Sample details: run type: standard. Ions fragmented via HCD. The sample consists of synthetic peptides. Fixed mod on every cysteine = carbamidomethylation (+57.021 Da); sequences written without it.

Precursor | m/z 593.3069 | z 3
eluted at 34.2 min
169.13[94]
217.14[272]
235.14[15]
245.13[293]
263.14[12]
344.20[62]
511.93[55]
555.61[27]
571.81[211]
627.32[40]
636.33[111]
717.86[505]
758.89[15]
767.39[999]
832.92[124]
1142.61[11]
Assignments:
- 217.14: a2
- 235.14: int(VY-28)
- 245.13: b2
- 263.14: int(VY)
- 344.20: b3
- 511.93: y12(3+)
- 555.61: y13(3+)
- 571.81: y9(2+)
- 627.32: y10-18(2+)
- 636.33: y10(2+)
- 717.86: y11(2+)
- 758.89: b12(2+)
- 767.39: y12(2+)
- 832.92: y13(2+)
- 1142.61: y9
Peptide: LMVYEPNQNKWISR (90%)
PTMs: none
Molecular formula: C80H124N22O22S
Stretches of unproven order: P6-I12, S13-R14